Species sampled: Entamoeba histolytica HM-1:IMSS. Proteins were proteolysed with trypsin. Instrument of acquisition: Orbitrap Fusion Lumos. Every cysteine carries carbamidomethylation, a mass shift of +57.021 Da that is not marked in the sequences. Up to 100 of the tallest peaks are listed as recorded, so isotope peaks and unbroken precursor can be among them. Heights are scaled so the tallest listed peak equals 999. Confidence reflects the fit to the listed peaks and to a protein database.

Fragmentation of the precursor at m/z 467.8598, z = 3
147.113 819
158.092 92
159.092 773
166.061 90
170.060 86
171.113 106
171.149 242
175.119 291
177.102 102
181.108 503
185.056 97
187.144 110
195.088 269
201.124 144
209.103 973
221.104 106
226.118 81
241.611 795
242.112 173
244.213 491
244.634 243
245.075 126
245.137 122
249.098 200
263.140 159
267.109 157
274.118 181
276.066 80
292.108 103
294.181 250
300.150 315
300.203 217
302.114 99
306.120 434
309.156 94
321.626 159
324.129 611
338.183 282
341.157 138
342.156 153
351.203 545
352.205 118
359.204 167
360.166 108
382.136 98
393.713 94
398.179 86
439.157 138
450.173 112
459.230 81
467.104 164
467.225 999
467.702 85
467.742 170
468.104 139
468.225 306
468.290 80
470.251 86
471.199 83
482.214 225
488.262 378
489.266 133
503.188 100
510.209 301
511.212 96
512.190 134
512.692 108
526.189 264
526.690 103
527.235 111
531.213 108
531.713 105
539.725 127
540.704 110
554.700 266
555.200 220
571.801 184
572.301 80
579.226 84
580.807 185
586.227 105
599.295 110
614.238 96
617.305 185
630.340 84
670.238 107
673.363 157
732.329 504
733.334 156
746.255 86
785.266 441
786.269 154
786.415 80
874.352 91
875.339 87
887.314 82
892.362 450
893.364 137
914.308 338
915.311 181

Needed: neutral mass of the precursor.
Subtract 1.00728 from the m/z and multiply the result by 3: 1400.558 Da.

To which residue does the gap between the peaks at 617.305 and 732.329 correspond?
The gap amounts to 115.024; the matching residue is aspartate (D) at residue mass 115.027.

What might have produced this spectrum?
HADWCDEHGFK
Probability: 99%
Other candidates: none

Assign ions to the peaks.
* 147.113 = y1
* 159.092 = imm(W)
* 181.108 = a2
* 195.088 = HG internal
* 209.103 = b2
* 244.634 = y4++
* 245.075 = DE internal
* 245.137 = y4++ isotope
* 249.098 = EH-H2O internal
* 267.109 = EH internal
* 274.118 = DW-CO internal
* 276.066 = CD internal
* 294.181 = y2
* 300.150 = y5-H2O++
* 302.114 = DW internal
* 306.120 = b3-H2O
* 309.156 = y5++
* 324.129 = b3
* 342.156 = HGF internal
* 351.203 = y3
* 352.205 = y3 isotope
* 382.136 = DEH internal
* 439.157 = DEHG internal
* 470.251 = y4-H2O
* 471.199 = EHGF internal
* 482.214 = a4
* 488.262 = y4
* 489.266 = y4 isotope
* 510.209 = b4
* 511.212 = b4 isotope
* 526.189 = b8++
* 526.690 = b8++ isotope
* 531.213 = y8-NH3++
* 531.713 = y8-NH3++ isotope
* 539.725 = y8++
* 554.700 = b9++
* 555.200 = b9++ isotope
* 599.295 = y5-H2O
* 617.305 = y5
* 670.238 = b5
* 732.329 = y6
* 733.334 = y6 isotope
* 785.266 = b6
* 786.269 = b6 isotope
* 874.352 = y7-H2O
* 875.339 = y7-NH3
* 892.362 = y7
* 893.364 = y7 isotope
* 914.308 = b7
* 915.311 = b7 isotope

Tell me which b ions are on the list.
b2, b3, b4, b5, b6, b7, b8 and b9.